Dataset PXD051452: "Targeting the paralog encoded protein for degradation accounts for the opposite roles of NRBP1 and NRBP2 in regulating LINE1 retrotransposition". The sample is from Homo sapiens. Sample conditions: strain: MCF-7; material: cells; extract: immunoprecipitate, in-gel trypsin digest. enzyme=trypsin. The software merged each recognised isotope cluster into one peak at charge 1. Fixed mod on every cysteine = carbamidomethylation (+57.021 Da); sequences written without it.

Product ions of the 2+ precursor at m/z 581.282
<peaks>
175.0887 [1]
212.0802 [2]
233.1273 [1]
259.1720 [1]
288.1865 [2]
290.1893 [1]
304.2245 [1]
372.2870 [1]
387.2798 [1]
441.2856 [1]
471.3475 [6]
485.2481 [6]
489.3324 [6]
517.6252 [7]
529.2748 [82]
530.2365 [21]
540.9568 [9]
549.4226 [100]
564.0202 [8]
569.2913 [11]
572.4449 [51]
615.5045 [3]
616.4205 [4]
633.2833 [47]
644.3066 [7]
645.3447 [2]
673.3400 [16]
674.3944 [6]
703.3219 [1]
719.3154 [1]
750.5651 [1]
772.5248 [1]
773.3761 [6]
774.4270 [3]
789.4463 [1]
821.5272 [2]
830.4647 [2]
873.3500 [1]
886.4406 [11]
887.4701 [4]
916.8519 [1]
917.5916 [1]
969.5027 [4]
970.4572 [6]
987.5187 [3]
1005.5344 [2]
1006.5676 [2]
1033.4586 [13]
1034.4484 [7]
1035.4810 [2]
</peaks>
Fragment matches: y(4) at 529.2748; y(5) at 644.3066; y(7) at 886.4406; y(8) at 1033.4586; b(5) at 633.2833; b(5)-CH4SO at 569.2913; b(8)-NH3 at 970.4572; y(8)+i at 1034.4484
ID: KM[Oxidation]LEDPQER
Probability: 99%
PTMs: oxidation on M2; Elemental formula: C47H80N14O18S; Calculated monoisotopic mass: 1160.5496 Da; Matched intensity: 38%; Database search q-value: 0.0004; Taxon: Homo sapiens; Order taken from the database: L3-E4, P6-R9